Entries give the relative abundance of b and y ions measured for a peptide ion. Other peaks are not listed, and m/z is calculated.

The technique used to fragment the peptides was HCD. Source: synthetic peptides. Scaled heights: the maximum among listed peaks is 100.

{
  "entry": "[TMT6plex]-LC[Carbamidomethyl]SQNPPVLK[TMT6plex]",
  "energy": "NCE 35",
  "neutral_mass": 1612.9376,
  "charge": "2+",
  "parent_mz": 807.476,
  "ms2": [[782.534, 100, "y5"], [832.418, 75, "b5"], [376.276, 58, "y1"], [343.254, 39, "b1"], [489.360, 38, "y2"], [718.376, 34, "b4"], [685.481, 32, "y4"], [503.285, 26, "b2"], [590.317, 16, "b3"], [896.577, 9, "y6"], [391.771, 7, "y5^2"], [588.428, 7, "y3"], [929.471, 7, "b6"], [1125.592, 5, "b8"], [1238.677, 4, "b9"], [1111.667, 3, "y8"], [1271.698, 3, "y9"], [1024.635, 1, "y7"]]
}

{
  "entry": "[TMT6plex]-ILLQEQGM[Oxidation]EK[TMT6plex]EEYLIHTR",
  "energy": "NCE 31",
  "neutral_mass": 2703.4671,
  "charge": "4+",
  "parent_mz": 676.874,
  "ms2": [[569.422, 100, "b3"], [456.338, 74, "b2"], [697.481, 62, "b4"], [875.953, 55, "y12^2"], [826.524, 38, "b5"], [526.310, 30, "y4"], [413.226, 26, "y3"], [931.500, 25, "y7"], [802.457, 23, "y6"], [639.394, 21, "y5"], [773.925, 20, "y10^2"], [939.983, 18, "y13^2"], [1004.504, 17, "y14^2"], [709.404, 16, "y9^2"], [343.254, 15, "b1"], [1060.542, 14, "y8"], [847.443, 12, "y11^2"], [276.167, 10, "y2"], [954.582, 10, "b6"], [207.116, 9, "y3^2"], [175.119, 7, "y1"], [584.305, 6, "y12^3"], [952.016, 6, "b12^2"], [1011.604, 6, "b7"], [263.658, 5, "y4^2"], [401.732, 5, "y6^2"], [1033.548, 5, "b13^2"], [320.200, 4, "y5^2"], [1090.090, 3, "b14^2"], [565.298, 2, "y11^3"], [626.991, 2, "y13^3"], [822.973, 2, "b10^2"], [887.495, 2, "b11^2"], [1068.533, 2, "y15^2"], [516.286, 1, "y10^3"], [1146.632, 1, "b15^2"]]
}

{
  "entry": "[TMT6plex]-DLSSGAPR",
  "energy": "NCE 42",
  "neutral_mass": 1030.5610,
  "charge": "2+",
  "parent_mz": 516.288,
  "ms2": [[689.367, 100, "b5"], [687.378, 67, "y7"], [345.197, 65, "b1"], [175.119, 58, "y1"], [760.404, 44, "b6"], [272.172, 27, "y2"], [574.294, 21, "y6"], [458.281, 19, "b2"], [632.345, 18, "b4"], [545.313, 15, "b3"], [487.262, 10, "y5"], [400.230, 6, "y4"], [343.209, 5, "y3"]]
}

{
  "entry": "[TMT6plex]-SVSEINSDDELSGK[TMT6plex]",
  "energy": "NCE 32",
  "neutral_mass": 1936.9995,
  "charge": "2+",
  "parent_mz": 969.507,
  "ms2": [[632.345, 100, "b4"], [762.456, 71, "y5"], [520.329, 66, "y3"], [317.202, 58, "b1"], [877.483, 58, "y6"], [745.429, 57, "b5"], [1176.558, 57, "b9"], [416.271, 55, "b2"], [433.297, 54, "y2"], [1193.585, 50, "y9"], [1061.531, 45, "b8"], [1306.669, 41, "y10"], [859.472, 36, "b6"], [503.303, 34, "b3"], [1079.542, 33, "y8"], [1522.743, 30, "y12"], [633.413, 29, "y4"], [376.276, 25, "y1"], [1305.601, 25, "b10"], [992.510, 17, "y7"], [1418.685, 16, "b11"], [946.504, 14, "b7"], [1505.717, 12, "b12"], [1435.711, 10, "y11"], [1621.812, 10, "y13"], [1562.738, 4, "b13"]]
}